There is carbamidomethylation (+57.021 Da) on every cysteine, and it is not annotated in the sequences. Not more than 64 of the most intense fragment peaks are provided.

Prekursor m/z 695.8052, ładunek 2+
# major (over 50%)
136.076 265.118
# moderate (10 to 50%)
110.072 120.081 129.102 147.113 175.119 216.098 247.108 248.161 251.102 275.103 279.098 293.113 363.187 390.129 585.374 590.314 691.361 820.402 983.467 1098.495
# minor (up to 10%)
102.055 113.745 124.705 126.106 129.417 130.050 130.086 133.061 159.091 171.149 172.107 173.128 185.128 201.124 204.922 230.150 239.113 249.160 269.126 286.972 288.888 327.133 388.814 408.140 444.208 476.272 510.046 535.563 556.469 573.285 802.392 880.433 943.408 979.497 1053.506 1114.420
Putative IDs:
* EYDYETNIDTK: almost certain, 99%
Mods: none
Matched intensity: 69%
Bond coverage: 9 of 10
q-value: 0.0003
From protein: UPF0182 protein Rv3193c (Rv3193c, P9WFL3)
Organism: Mycobacterium tuberculosis
Neutral mass: 1389.596 Da
Order not shown by the fragments: E1-Y2
Annotated peaks: 136.076 (immonium Y), 265.118 (a2), 691.361 (y6), 820.402 (y7), 248.161 (y2), 983.467 (y8), 363.187 (y3), 275.103 (b2-H2O), 1098.495 (y9), 251.102 (int. YD-CO), 129.102 (y1-H2O), 147.113 (y1), 390.129 (b3-H2O), 216.098 (int. TN), 590.314 (y5), 293.113 (b2), 279.098 (int. YD), 408.140 (b3), 802.392 (y7-H2O), 476.272 (y4), 444.208 (int. TNID), 130.086 (y1-NH3), 230.150 (y2-H2O), 102.055 (a1), 573.285 (y5-NH3)

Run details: The study's record names Homo sapiens and Mycobacterium tuberculosis H37Rv. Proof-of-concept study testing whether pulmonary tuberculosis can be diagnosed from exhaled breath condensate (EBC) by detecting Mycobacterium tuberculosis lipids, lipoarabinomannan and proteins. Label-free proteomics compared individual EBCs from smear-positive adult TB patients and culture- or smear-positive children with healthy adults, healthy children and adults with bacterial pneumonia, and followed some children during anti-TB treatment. Experimental condition: material: exhaled breath condensate; extract: total protein, trypsin digest. The proteins had been digested by trypsin. Tandem mass spectra were obtained on Q Exactive HF-X.